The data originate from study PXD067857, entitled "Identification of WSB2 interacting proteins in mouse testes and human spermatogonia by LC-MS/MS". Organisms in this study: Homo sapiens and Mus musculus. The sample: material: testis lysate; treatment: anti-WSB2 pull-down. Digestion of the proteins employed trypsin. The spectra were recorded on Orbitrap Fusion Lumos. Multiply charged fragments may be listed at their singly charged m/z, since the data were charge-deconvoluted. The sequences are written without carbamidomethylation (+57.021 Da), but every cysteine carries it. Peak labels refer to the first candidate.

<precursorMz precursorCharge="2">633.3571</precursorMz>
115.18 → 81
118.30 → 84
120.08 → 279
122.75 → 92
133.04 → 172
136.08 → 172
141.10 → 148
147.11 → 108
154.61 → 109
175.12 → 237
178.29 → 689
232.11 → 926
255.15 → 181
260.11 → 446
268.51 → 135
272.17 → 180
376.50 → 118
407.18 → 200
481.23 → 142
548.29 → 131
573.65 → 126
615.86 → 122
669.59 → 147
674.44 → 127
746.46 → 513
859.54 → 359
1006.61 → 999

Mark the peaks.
{"175.12": "y1+", "272.17": "y2+", "746.46": "y6+", "859.54": "y7+", "1006.61": "y8+", "260.11": "b2+", "407.18": "b3+", "255.15": "y2-NH3+", "133.04": "a1+", "232.11": "a2+", "120.08": "imm F"}

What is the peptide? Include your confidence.
CVFLLTLFPR (99%)

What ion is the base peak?
The ion y8+ accounts for m/z 1006.61: the last 8 residues (FLLTLFPR), charge 1+.

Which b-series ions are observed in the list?
b2 and b3.